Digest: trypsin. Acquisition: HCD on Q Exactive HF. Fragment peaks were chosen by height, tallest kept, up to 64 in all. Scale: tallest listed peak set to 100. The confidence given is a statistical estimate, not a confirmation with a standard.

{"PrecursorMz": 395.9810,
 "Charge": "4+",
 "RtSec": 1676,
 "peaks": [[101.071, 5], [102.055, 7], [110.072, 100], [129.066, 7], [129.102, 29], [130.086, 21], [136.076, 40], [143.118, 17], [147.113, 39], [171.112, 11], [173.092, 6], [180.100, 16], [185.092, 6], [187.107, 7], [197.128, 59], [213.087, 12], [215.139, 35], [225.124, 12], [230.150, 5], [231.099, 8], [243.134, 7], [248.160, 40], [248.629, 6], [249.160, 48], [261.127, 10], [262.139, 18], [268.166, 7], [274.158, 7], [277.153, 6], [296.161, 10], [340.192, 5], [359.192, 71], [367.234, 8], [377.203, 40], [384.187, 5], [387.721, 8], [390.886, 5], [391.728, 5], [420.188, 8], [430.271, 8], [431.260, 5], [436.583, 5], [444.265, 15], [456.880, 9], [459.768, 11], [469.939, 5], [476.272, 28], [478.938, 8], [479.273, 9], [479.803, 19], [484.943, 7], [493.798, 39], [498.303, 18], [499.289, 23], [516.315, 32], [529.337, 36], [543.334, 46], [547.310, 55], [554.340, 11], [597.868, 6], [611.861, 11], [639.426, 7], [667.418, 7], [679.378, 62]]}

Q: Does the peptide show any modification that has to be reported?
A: Negative.

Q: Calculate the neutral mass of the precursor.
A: 1579.895 Da, where the mass equals 4 times (m/z − 1.00728).

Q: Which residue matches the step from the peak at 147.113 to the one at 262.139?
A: Difference 115.026, in line with aspartate (D) (residue mass 115.027).

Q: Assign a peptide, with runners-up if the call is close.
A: QYRRAVLVVHPDK (firm)

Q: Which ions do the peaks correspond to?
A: 101.07 a1, 110.07 imm. H, 129.10 y1-H2O, 130.09 y1-NH3, 136.08 imm. Y, 147.11 y1, 180.10 y3^2, 248.63 y4^2, 262.14 y2, 359.19 y3, 387.72 b6^2, 391.73 prec-NH3^4, 444.27 b7^2, 476.27 int. YRR, 478.94 b12^3, 479.27 b12^3 13C, 493.80 b8^2, 543.33 b9^2, 547.31 int. YRRA, 611.86 b10^2

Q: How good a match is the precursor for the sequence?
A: Calculated m/z 395.9809 implies an error of +0.1 ppm.

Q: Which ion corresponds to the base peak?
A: Ion imm. H is the peak at m/z 110.072: the immonium ion of histidine.

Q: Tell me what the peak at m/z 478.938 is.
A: The peak at m/z 478.938 belongs to b12^3, i.e. the first 12 residues (QYRRAVLVVHPD), charge 3+.